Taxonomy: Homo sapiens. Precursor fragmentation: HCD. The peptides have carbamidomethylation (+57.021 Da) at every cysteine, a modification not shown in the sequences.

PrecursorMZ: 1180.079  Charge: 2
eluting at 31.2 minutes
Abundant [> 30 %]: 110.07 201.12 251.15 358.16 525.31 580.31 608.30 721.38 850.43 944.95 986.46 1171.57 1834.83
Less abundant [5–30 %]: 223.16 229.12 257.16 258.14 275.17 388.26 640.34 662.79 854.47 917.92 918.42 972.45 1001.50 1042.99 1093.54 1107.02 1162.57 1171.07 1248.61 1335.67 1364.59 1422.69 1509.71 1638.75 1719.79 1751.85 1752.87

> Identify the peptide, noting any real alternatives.
* DIELHLESSSHQETLDHIQK [0.99]

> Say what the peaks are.
110.07 (imm H), 201.12 (a2), 223.16 (internal LH-CO), 229.12 (b2), 251.15 (internal LH), 257.16 (y2-H2O), 258.14 (y2-NH3), 275.17 (y2), 358.16 (b3), 388.26 (y3), 525.31 (y4), 580.31 (a5), 608.30 (b5), 640.34 (y5), 721.38 (b6), 850.43 (b7), 854.47 (y7), 917.92 (b16++), 918.42 (b16++ isotope), 944.95 (y16++), 986.46 (b17++), 1001.50 (y17++), 1042.99 (b18++), 1107.02 (b19++), 1171.07 (parent-H2O++), 1171.57 (parent-NH3++), 1248.61 (y10), 1335.67 (y11), 1422.69 (y12), 1509.71 (y13), 1638.75 (y14), 1719.79 (b15), 1751.85 (y15), 1834.83 (b16)